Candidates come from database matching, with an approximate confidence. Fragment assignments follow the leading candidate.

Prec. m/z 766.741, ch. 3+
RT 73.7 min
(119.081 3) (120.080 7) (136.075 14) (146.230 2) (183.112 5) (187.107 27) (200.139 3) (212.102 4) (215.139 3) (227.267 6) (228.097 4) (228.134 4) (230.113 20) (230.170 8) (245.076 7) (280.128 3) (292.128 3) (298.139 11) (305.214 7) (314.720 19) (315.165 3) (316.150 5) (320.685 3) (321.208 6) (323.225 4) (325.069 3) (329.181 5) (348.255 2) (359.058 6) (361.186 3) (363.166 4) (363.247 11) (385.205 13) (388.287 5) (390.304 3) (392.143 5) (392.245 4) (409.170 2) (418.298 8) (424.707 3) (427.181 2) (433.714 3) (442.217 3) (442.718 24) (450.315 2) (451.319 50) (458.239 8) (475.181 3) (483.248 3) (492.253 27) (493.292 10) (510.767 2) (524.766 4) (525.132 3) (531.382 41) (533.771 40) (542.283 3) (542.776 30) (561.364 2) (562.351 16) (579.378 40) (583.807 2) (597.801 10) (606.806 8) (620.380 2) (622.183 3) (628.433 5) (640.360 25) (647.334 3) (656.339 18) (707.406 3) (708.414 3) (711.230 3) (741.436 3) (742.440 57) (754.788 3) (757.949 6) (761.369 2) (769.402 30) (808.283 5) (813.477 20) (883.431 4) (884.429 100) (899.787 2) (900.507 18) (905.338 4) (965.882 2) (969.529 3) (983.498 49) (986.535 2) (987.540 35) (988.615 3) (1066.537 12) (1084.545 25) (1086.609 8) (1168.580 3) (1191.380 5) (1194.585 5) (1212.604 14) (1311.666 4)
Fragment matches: y1 451.32 | y2 579.38 | y3 742.44 | y4 813.48 | y5 900.51 | y6 987.54 | y7 1086.61 | b1 392.25 | b2 493.29 | b3 640.36 | b4 769.40 | b5 884.43 | b6 983.50 | b7 1084.55 | b8 1212.60 | b9 1311.67 | y2-H2O 561.36 | y2-NH3 562.35 | y6-H2O 969.53 | b7-H2O 1066.54 | b8-H2O 1194.59 | int. VS 187.11 | int. QV-CO 200.14 | int. TQ-H2O 212.10 | int. QV 228.13 | int. TQ 230.11 | int. ED 245.08 | int. YQ 292.13 | int. DVT-H2O 298.14 | int. QVS 315.17 | int. DVT 316.15 | int. VTQ 329.18 | int. AYQ 363.17 | int. FED 392.14 | int. SSAY 409.17 | F immonium 120.08 | Y immonium 136.08 | tag ion 305.21
Peptide: [+304.2071]-STFEDVTQVSSAYQK[+304.2071] (0.99)
Modified residues: a TMTpro tag on the N-terminus and a TMTpro tag on K15 | Molecular formula: C89[13C]14H162N20[15N]4O34 | Bonds covered: 14 of 14 | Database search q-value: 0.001 | Protein: Src substrate cortactin (CTTN, Q14247) | Species: Homo sapiens | Cleavage: one end was not made by the enzyme

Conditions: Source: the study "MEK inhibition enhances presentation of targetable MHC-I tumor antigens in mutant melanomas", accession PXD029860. organism=Homo sapiens. The sample: strain: SK-MEL-5; material: melanoma cells. Digestion was done with trypsin. Instrument = Orbitrap Exploris 480; fragmentation = HCD.